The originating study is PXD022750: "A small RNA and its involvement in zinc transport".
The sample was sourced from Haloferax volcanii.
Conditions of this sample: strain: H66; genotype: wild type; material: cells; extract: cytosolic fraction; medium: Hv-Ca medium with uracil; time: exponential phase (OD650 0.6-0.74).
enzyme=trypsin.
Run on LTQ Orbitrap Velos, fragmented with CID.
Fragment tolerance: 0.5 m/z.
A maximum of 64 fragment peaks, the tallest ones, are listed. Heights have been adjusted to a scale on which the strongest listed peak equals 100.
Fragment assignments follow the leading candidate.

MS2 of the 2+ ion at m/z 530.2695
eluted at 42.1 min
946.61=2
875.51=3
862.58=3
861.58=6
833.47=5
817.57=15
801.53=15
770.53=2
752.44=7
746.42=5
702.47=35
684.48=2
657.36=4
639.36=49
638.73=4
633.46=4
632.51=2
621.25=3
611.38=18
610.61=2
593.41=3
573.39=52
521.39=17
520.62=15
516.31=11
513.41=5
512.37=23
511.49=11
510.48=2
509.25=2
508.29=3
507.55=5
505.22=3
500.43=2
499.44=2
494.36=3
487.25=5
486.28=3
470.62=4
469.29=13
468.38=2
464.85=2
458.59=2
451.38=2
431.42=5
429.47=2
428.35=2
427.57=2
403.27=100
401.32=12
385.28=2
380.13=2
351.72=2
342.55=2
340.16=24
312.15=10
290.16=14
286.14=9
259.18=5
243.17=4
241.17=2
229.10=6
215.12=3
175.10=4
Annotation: 175.10 [y1 +R]; 290.16 [y2 +D]; 403.27 [y3 +L]; 516.31 [y4 +I]; 573.39 [y5 +G]; 702.47 [y6 +E]; 801.53 [y7 +V]; 401.32 [y7^2]; 259.18 [b2 +EE]; 487.25 [b4 +VE]; 657.36 [b6 +GI]; 770.53 [b7 +L]; 385.28 [y3-H2O]; 684.48 [y6-H2O]; 241.17 [b2-H2O]; 340.16 [b3-H2O]; 469.29 [b4-H2O]; 639.36 [b6-H2O]; 752.44 [b7-H2O]; 521.39 [precursor-H2O^2]
Best match: EEVEGILDR - 99%
Modified residues: none; Mass error: +0.0 ppm; Matched intensity: 64%; Cleavages seen: 7 of 8; Order not fixed by the main ion series: none